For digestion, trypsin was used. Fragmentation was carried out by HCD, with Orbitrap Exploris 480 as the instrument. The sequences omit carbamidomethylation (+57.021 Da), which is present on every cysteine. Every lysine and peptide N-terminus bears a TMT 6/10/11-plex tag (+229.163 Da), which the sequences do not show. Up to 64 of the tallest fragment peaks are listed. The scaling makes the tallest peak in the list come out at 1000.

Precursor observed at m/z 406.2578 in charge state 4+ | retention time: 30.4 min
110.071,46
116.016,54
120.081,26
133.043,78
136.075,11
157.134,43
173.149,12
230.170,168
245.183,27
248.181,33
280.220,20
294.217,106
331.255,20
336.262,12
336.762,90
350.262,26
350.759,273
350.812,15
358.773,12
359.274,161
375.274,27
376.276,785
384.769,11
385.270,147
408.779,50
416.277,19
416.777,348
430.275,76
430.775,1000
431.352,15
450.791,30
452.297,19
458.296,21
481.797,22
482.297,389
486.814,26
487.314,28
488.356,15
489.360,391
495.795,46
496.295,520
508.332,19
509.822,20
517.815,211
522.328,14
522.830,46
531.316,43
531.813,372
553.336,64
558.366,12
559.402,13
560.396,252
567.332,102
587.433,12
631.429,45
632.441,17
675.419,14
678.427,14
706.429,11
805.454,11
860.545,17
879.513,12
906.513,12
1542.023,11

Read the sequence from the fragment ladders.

The precursor appears at m/z 406.2578 with charge 4+; its neutral mass is 1621.002 Da.

Series: y; read from: C-terminus; start: water plus a proton (19.018):
y1 376.276: +357.258 = K(+229.16)
y2 489.360: +113.084 = L/I
y3 560.396: +71.036 = A
y4 631.429: +71.033 = A
What is left from the last y ion to MH+: 990.58 = residues left unassigned

The b-ion series, read from the N-terminus, with a start of 1.007 (one proton):
b1 587.433: +586.426 = K(+229.16) with the terminal +229.16
b3 860.545: +273.112 = a gap, perhaps C(+57.02) + L/I, or S + W

From b 860.545, y 631.429 and the neutral mass: 131.04 = M

From these steps alone: K[273.112]MAALK. Leu and Ile weigh the same, so both are written L.

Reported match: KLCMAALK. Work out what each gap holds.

273.112: LC(+57.02), 273.115 by calculation
The whole peptide comes to 1621.003 Da, against 1621.002 measured.

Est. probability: 0.99
Peak identities: {"y1": 376.276, "y2": 489.360, "y2^2": 245.183, "y3": 560.396, "y4": 631.429, "b1": 587.433, "b1^2": 294.217, "b2^2": 350.759, "b3": 860.545, "b3^2": 430.775, "b4^2": 496.295, "b5^2": 531.813, "b6^2": 567.332, "immonium C(cam)": 133.043, "cleaved tag": 230.170}